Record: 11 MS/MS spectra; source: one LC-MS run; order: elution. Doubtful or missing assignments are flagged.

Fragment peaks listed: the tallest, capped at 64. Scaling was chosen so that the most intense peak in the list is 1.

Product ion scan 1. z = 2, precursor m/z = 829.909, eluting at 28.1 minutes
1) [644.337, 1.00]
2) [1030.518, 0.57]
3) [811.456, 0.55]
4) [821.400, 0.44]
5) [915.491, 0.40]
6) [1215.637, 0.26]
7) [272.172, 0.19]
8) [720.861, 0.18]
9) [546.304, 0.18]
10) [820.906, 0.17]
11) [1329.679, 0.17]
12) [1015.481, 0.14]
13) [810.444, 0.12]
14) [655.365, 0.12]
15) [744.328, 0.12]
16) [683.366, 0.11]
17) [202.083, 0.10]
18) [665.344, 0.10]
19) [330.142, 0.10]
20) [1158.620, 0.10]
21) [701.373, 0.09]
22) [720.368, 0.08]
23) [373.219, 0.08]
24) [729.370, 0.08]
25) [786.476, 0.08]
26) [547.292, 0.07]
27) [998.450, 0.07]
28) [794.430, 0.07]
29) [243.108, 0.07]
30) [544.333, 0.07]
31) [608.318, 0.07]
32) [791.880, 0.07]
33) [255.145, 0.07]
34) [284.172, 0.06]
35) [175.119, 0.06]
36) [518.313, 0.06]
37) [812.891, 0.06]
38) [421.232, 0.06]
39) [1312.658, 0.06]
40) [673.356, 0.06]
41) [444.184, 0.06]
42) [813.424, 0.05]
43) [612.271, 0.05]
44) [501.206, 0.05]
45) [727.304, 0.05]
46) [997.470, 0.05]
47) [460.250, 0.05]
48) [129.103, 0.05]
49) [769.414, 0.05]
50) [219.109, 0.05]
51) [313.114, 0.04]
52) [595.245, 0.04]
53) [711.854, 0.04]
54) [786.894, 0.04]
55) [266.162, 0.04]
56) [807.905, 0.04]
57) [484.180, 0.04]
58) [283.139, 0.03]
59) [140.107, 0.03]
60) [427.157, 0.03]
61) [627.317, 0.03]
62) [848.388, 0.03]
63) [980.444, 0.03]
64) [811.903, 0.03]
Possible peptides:
1. SNQNGKDSK[Propionyl]PSSTPR: 0.90
PTMs: propionylation on K9
Explained intensity: 69%
Measured neutral mass: 1657.803 Da
Order not fixed by the main ion series: S1-N2, S8-K9, P10-S11
Fragment matches:
175.12: y1
202.08: b2
243.11: int(NQ)
255.15: y2-NH3
272.17: y2
313.11: b3-NH3
330.14: b3
373.22: y3
427.16: b4-NH3
444.18: b4
460.25: y4
484.18: b5-NH3
501.21: b5
608.32: y11²⁺
612.27: b6-NH3
644.34: y6
665.34: y12²⁺
720.37: y13-H2O²⁺
720.86: y13-NH3²⁺
727.30: b7-NH3
729.37: y13²⁺
744.33: b7
810.44: y7-H2O
820.91: prec-H2O²⁺
821.40: prec-NH3²⁺
915.49: y8
997.47: b9-H2O
998.45: b9-NH3
1015.48: b9
1030.52: y9
1158.62: y10
1215.64: y11
1312.66: y12-NH3
1329.68: y12

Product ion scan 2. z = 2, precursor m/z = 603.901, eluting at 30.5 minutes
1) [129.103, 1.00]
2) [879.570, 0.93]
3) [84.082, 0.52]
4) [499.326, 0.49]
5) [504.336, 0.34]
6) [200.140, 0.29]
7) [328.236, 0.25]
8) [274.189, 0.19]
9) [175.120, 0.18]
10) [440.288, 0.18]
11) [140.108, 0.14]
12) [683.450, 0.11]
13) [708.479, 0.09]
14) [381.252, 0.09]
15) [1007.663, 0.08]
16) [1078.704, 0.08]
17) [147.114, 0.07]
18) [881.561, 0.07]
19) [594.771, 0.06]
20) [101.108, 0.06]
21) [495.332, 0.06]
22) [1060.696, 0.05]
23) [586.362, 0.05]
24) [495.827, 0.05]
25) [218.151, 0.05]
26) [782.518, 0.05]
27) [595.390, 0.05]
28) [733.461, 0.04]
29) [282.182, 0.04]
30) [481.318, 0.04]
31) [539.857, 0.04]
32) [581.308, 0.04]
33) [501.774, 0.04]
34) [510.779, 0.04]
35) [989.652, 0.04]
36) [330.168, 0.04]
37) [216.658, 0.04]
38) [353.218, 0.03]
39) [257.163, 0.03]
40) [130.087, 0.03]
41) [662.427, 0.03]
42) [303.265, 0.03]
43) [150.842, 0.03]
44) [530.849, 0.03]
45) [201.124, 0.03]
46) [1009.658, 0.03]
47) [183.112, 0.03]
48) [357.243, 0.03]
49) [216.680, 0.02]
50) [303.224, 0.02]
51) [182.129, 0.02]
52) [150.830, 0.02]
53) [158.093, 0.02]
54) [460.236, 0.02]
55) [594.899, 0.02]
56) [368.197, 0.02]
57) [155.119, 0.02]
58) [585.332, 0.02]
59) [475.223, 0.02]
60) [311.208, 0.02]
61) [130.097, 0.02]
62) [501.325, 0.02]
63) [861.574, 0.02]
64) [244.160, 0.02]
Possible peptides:
1. KAKPVK[Propionyl]PK[Propionyl]AK: 0.90
PTMs: propionylation on K6 and propionylation on K8
Explained intensity: 80%
Measured neutral mass: 1205.787 Da
Order not fixed by the main ion series: P7-K8
Fragment matches:
84.08: immonium K-NH3
101.11: a1
129.10: y1-H2O
130.09: y1-NH3
147.11: y1
182.13: b2-H2O
183.11: b2-NH3
200.14: b2
201.12: y2-NH3
218.15: y2
282.18: int(K[Propionyl]P)
311.21: b3-NH3
328.24: b3
353.22: int(PK[Propionyl]A)
381.25: int(PVK[Propionyl])
440.29: y7²⁺
481.32: y4-H2O
495.33: b8²⁺
495.83: y8-NH3²⁺
499.33: y4
504.34: y8²⁺
530.85: b9²⁺
539.86: y9²⁺
594.90: prec-H2O²⁺
595.39: prec-NH3²⁺
662.43: int(PVK[Propionyl]PK[Propionyl])
683.45: y5
708.48: b6
733.46: int(PVK[Propionyl]PK[Propionyl]A)
782.52: y6
879.57: y7
989.65: b8
1007.66: y8
1060.70: b9
1078.70: y9

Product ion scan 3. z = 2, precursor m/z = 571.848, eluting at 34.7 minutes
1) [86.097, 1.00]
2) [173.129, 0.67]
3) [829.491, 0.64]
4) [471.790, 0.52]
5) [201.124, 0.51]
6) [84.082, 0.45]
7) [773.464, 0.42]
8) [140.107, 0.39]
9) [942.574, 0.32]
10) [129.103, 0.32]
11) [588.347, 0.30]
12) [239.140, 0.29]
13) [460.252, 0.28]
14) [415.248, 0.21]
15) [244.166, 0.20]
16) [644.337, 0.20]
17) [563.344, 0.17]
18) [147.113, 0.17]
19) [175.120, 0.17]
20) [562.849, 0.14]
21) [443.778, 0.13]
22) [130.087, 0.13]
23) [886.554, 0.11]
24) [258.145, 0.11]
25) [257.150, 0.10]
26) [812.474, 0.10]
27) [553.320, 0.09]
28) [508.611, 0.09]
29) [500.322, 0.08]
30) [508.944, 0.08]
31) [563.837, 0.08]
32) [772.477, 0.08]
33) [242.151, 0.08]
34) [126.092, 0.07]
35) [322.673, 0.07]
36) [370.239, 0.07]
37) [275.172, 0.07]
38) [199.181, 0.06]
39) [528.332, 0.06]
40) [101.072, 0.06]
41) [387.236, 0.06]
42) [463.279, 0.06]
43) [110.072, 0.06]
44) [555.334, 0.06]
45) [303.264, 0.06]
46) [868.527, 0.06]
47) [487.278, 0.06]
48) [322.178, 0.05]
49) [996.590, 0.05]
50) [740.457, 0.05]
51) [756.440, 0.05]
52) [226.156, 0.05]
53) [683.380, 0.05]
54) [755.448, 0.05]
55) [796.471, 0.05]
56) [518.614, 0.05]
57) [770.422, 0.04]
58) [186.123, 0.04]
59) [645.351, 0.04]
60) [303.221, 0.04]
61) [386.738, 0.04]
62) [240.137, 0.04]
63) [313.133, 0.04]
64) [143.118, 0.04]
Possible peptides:
1. SLIGK[Propionyl]KGQQK: 0.85
PTMs: propionylation on K5
Explained intensity: 62%
Measured neutral mass: 1141.681 Da
Order not fixed by the main ion series: G7-Q8
Fragment matches:
84.08: immonium K-NH3
86.10: immonium L/I
101.07: immonium Q
129.10: y1-H2O
130.09: y1-NH3
147.11: y1
173.13: a2
186.12: int(KG)
201.12: b2
242.15: int(GK[Propionyl])
258.15: y2-NH3
275.17: y2
386.74: y6²⁺
415.25: y7²⁺
460.25: y4
463.28: y8-NH3²⁺
471.79: y8²⁺
528.33: y9²⁺
562.85: prec-H2O²⁺
588.35: y5
755.45: y6-NH3
829.49: y7
868.53: b8
942.57: y8
996.59: b9

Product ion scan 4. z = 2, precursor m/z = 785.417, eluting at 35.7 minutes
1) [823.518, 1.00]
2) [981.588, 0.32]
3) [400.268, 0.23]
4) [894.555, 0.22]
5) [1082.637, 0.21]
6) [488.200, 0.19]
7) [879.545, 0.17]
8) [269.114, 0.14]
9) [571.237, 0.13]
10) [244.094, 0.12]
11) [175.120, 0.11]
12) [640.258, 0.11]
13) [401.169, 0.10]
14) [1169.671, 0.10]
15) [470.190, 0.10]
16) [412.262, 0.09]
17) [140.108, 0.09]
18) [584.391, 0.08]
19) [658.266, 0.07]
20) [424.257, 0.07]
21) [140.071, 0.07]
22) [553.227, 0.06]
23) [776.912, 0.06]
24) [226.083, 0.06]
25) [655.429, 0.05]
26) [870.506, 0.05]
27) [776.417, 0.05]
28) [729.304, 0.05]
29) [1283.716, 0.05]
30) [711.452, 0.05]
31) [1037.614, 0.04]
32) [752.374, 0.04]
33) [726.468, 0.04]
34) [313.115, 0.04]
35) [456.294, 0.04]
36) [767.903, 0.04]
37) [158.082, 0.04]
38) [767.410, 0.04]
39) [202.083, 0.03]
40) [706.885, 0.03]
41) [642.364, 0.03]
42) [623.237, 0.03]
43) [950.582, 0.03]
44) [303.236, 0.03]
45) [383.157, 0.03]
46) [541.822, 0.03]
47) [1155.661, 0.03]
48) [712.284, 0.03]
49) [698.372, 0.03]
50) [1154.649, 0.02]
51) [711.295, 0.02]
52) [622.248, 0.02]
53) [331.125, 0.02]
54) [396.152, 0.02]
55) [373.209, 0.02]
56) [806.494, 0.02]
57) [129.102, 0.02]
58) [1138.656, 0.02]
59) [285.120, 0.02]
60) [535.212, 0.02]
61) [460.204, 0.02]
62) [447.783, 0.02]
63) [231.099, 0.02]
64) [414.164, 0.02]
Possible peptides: none found
Measured neutral mass: 1568.819 Da

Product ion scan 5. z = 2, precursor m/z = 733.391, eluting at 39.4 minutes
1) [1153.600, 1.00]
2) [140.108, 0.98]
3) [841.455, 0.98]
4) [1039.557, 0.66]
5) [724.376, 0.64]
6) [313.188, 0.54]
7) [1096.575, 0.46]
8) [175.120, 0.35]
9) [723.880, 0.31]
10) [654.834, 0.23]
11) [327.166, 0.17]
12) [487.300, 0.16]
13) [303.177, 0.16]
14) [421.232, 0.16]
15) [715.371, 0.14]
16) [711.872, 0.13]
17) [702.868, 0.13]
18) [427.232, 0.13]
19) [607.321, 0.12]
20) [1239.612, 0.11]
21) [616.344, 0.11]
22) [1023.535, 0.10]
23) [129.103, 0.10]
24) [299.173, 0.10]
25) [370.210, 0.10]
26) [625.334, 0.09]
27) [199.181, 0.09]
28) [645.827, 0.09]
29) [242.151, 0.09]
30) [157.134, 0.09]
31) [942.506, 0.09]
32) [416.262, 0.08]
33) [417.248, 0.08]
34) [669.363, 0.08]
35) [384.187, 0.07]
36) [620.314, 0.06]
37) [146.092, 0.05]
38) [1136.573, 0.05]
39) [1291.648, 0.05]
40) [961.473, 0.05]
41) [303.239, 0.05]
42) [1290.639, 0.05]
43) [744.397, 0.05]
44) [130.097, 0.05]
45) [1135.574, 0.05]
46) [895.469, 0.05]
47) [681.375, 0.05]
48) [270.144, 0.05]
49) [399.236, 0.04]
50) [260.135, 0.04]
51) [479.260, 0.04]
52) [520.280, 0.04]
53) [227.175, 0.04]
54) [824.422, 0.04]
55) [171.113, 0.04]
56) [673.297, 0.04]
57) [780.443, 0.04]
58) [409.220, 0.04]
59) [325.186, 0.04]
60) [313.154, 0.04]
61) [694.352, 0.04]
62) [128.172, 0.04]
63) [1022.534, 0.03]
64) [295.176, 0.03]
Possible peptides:
1. AGK[Propionyl]GGPTPQEAIQR: 0.90
PTMs: propionylation on K3
Explained intensity: 59%
Measured neutral mass: 1464.767 Da
Order not fixed by the main ion series: A1-G2
Fragment matches:
175.12: y1
242.15: int(GK[Propionyl])
295.18: b3-H2O
299.17: int(GK[Propionyl]G)
303.18: y2
313.15: int(GGPT)
313.19: b3
327.17: int(TPQ)
370.21: b4
399.24: y3-NH3
409.22: b5-H2O
416.26: y3
421.23: y7²⁺
427.23: b5
487.30: y4
520.28: y9²⁺
607.32: b7-H2O
616.34: y5
625.33: b7
669.36: y12²⁺
744.40: y6
824.42: y7-NH3
841.46: y7
942.51: y8
961.47: b10-H2O
1022.53: y9-NH3
1039.56: y9
1096.58: y10
1136.57: y11-NH3
1153.60: y11

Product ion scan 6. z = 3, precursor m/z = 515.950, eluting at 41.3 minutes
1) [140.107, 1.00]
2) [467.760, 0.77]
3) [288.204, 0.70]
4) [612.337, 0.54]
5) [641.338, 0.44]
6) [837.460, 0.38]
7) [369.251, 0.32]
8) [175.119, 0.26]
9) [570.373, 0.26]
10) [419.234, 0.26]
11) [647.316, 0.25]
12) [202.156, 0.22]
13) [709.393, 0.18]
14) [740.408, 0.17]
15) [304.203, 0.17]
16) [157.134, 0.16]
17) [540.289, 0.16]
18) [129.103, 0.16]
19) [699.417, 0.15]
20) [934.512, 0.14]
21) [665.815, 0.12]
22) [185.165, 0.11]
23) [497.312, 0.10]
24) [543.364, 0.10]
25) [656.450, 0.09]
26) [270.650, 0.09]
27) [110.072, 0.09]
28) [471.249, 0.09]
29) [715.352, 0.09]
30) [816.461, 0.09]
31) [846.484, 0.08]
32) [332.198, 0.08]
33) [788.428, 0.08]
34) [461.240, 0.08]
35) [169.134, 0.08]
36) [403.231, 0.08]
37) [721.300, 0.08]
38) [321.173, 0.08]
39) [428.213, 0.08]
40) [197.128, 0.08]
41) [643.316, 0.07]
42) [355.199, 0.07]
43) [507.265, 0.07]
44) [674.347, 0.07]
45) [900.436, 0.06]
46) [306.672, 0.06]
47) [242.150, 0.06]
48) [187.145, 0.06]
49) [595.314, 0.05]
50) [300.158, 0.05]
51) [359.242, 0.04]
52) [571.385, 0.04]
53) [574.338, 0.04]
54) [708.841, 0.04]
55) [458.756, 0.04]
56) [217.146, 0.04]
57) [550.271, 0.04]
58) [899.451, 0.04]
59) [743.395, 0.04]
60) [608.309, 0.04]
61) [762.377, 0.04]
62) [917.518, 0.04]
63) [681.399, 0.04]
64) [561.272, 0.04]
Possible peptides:
1. [Propionyl]-KK[Propionyl]QDPPVTHDLR: 0.60
2. K[Propionyl]K[Propionyl]QDPPVTHDLR: 0.25
The site of the modification is ambiguous.
Measured neutral mass: 1544.828 Da
Fragment matches (top candidate):
110.07: immonium H
157.13: a1
169.13: int(PV-CO)
175.12: y1
197.13: int(PV)
270.65: y4²⁺
288.20: y2
306.67: b4²⁺
321.17: y5²⁺
355.20: b5²⁺
369.25: b2
403.23: y3
419.23: y7²⁺
428.21: int(K[Propionyl]QD)
458.76: y8-H2O²⁺
467.76: y8²⁺
497.31: b3
540.29: y4
595.31: b4-NH3
612.34: b4
641.34: y5
647.32: int(PPVTHD)
681.40: a5
709.39: b5
740.41: y6
788.43: b6-H2O
837.46: y7
934.51: y8

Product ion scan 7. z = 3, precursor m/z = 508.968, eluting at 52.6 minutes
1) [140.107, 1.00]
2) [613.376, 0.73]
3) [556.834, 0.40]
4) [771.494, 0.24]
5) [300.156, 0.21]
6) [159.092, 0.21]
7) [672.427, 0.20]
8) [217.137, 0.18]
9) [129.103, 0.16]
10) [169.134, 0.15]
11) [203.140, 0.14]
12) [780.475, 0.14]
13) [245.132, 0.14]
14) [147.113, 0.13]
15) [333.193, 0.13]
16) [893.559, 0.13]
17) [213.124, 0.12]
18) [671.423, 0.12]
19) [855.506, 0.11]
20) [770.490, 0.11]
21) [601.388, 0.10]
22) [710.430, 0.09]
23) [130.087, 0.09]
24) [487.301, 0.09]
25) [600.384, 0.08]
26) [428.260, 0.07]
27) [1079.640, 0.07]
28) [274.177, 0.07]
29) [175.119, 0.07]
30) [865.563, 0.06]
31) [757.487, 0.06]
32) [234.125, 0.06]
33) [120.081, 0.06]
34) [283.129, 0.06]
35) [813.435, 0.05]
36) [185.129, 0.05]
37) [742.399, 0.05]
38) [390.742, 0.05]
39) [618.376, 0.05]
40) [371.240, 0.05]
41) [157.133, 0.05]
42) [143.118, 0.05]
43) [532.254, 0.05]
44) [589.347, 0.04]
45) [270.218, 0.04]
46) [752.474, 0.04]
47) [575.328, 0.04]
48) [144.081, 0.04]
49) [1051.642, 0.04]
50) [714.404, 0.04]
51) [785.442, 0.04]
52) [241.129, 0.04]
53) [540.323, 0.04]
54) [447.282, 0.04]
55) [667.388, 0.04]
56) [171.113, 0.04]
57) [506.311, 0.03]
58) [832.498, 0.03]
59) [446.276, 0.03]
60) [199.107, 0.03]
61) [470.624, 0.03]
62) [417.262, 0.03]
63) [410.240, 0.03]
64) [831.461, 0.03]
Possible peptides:
1. DK[Propionyl]ITRPGAK[Propionyl]LWK: 0.90
PTMs: propionylation on K2 and propionylation on K9
Explained intensity: 36%
Measured neutral mass: 1523.882 Da
Order not fixed by the main ion series: P6-K9
Fragment matches:
129.10: y1-H2O
130.09: y1-NH3
147.11: y1
159.09: immonium W
283.13: b2-NH3
300.16: b2
333.19: y2
371.24: int(ITR)
410.24: int(PGAK[Propionyl])
428.26: y7²⁺
446.28: y3
470.62: y11³⁺
506.31: y8²⁺
540.32: b9²⁺
556.83: y9²⁺
613.38: y10²⁺
855.51: y7

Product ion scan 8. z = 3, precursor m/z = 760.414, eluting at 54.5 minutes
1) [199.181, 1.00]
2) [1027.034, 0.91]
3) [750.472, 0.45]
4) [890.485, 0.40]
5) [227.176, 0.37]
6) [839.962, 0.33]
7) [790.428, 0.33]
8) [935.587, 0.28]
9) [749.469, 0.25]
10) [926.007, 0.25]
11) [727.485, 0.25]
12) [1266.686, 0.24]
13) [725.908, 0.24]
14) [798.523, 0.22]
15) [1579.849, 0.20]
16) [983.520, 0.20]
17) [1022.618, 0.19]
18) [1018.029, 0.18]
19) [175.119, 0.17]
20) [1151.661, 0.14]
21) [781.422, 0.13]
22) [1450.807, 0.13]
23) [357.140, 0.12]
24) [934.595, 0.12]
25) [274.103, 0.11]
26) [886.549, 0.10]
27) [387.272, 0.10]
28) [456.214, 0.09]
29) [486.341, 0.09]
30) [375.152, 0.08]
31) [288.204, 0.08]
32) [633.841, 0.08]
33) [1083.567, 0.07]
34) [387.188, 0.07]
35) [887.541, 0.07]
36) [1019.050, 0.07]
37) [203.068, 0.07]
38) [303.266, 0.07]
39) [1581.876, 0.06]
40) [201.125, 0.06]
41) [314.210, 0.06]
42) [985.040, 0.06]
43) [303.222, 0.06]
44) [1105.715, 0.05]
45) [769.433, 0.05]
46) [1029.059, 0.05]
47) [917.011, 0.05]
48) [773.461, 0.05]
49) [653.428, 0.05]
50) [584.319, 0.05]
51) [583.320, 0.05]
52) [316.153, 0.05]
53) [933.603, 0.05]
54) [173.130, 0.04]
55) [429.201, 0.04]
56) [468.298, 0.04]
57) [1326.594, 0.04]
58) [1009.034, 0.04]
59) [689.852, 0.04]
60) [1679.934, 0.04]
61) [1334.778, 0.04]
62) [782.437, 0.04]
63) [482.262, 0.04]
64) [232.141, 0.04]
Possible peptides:
1. LLSDATVEK[Propionyl]DESHAGK[Propionyl]VVLR: 0.90
PTMs: propionylation on K9 and propionylation on K16
Explained intensity: 77%
Measured neutral mass: 2278.220 Da
Order not fixed by the main ion series: G15-K16
Fragment matches:
173.13: int(LS-CO)
175.12: y1
199.18: a2
201.13: int(LS)
203.07: int(SD)
227.18: b2
274.10: int(SDA)
288.20: y2
314.21: b3
316.15: int(LSD)
375.15: int(SDAT)
387.19: int(LSDA)
387.27: y3
429.20: int(EK[Propionyl]D)
468.30: y8²⁺
482.26: b5-H2O
486.34: y4
633.84: y11²⁺
725.91: y12²⁺
727.49: y6
781.42: y13-H2O²⁺
790.43: y13²⁺
798.52: y7
839.96: y14²⁺
890.49: y15²⁺
917.01: y16-H2O²⁺
926.01: y16²⁺
935.59: y8
983.52: y17²⁺
1018.03: y18-H2O²⁺
1022.62: y9
1027.03: y18²⁺
1083.57: y19²⁺
1151.66: y10
1266.69: y11
1450.81: y12
1579.85: y13

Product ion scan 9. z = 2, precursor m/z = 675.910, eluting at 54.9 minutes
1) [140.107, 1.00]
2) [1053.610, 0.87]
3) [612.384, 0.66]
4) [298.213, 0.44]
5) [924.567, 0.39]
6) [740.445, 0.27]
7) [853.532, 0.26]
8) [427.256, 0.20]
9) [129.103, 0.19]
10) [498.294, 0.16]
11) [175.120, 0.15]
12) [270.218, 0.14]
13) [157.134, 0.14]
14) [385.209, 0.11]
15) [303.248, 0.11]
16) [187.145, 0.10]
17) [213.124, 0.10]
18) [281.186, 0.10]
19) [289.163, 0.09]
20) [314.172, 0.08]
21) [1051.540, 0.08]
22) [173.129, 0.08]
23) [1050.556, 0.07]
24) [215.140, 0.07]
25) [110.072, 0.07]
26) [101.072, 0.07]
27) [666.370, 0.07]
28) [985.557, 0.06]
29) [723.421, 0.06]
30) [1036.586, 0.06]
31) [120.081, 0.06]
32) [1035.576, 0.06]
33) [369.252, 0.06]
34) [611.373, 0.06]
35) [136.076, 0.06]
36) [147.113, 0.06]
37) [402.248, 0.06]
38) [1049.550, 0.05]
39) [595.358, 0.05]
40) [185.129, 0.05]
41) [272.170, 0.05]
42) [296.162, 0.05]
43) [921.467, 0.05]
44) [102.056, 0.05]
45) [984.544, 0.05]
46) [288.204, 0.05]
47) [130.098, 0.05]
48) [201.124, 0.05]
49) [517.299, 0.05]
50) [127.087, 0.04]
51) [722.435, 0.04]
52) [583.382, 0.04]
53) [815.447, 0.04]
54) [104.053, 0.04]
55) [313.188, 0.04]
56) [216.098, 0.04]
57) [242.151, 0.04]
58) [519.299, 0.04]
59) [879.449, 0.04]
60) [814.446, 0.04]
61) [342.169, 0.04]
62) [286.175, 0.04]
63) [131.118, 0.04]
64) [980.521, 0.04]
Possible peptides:
1. LK[Propionyl]EALQPLINR: 0.90
PTMs: propionylation on K2
Explained intensity: 60%
Measured neutral mass: 1349.805 Da
Order not fixed by the main ion series: L1-K2, P7-L8
Fragment matches:
101.07: immonium Q
102.06: immonium E
157.13: int(AL-CO)
175.12: y1
185.13: int(AL)
242.15: int(LQ)
270.22: a2
281.19: b2-NH3
286.18: int(K[Propionyl]E-CO)
289.16: y2
296.16: int(K[Propionyl]E-H2O)
298.21: b2
313.19: int(ALQ)
314.17: int(K[Propionyl]E)
385.21: int(K[Propionyl]EA)
402.25: y3
427.26: b3
498.29: b4
583.38: a5
595.36: y5-NH3
611.37: b5
612.38: y5
723.42: y6-NH3
740.45: y6
853.53: y7
924.57: y8
1036.59: y9-NH3
1053.61: y9

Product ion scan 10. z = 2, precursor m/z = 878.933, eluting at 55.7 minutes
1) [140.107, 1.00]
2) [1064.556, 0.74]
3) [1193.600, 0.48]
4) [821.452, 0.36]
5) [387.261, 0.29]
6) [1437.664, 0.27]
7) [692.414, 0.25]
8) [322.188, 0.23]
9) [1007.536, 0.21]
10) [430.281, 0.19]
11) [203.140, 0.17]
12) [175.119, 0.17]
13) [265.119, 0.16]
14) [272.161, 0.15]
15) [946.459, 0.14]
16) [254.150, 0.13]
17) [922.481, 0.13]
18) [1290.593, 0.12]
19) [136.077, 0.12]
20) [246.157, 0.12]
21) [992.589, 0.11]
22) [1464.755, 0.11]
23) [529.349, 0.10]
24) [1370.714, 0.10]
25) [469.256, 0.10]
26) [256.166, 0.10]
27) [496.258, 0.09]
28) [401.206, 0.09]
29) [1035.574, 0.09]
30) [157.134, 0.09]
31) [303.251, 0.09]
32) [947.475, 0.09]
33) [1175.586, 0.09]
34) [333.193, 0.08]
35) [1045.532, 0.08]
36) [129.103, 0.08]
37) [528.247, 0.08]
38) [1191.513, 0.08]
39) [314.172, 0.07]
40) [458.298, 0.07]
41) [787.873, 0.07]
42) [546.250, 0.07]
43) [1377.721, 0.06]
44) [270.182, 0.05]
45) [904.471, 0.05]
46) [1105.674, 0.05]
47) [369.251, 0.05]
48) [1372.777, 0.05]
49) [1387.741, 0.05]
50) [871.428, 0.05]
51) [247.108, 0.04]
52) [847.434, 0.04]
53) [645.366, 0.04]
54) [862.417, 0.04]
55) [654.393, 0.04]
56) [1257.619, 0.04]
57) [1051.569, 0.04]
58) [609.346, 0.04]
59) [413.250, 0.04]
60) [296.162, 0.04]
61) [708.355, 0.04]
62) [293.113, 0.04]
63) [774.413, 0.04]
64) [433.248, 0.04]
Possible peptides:
1. EYSK[Propionyl]EGWEYVK[Propionyl]AR: 0.90
PTMs: propionylation on K4 and propionylation on K11
Explained intensity: 40%
Measured neutral mass: 1755.851 Da
Order not fixed by the main ion series: E1-Y2
Fragment matches:
136.08: immonium Y
175.12: y1
246.16: y2
265.12: a2
293.11: b2
401.21: int(SK[Propionyl]E)
413.25: y3-NH3
430.28: y3
529.35: y4
692.41: y5
821.45: y6
1007.54: y7
1064.56: y8
1175.59: y9-H2O
1193.60: y9
1377.72: y10
1464.76: y11

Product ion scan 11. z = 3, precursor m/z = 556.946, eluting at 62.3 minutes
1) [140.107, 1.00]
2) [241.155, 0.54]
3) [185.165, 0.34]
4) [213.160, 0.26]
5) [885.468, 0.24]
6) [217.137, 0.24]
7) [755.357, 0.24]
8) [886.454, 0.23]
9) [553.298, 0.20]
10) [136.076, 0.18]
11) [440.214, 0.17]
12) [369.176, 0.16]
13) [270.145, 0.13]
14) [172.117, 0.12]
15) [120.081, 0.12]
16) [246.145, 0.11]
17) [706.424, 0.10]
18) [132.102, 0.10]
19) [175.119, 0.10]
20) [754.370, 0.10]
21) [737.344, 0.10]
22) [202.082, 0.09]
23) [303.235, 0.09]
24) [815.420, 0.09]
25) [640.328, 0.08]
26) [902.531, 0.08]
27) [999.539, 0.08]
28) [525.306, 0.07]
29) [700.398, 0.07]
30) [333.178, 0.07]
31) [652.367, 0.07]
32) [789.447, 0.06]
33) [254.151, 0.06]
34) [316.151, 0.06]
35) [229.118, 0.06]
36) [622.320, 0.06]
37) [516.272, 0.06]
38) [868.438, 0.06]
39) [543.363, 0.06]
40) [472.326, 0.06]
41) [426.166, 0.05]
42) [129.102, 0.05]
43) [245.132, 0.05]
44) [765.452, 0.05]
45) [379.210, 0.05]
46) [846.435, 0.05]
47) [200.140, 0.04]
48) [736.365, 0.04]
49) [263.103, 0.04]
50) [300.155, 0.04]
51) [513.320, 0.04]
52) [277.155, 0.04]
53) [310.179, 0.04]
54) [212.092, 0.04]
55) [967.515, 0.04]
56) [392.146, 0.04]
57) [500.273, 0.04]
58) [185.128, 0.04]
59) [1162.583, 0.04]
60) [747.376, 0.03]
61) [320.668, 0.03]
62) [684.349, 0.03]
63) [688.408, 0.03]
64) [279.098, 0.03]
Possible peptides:
1. MLFDYLADK[Propionyl]HGFR: 0.75
Measured neutral mass: 1667.816 Da
Fragment matches:
120.08: immonium F
136.08: immonium Y
175.12: y1
217.14: a2
245.13: b2
379.21: y3
500.27: y8²⁺
516.27: y4
815.42: y6
868.44: y7-H2O
886.45: y7
999.54: y8

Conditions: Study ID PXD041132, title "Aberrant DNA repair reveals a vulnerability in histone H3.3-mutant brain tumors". The sample is from Homo sapiens. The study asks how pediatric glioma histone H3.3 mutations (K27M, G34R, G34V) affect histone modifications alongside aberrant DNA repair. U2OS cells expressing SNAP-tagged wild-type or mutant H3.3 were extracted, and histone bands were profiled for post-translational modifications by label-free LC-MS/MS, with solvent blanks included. The sample: strain: U2OS; material: cells (histone gel bands from total extract). Protease used: trypsin. Note that the data were acquired on Q Exactive HF with HCD fragmentation.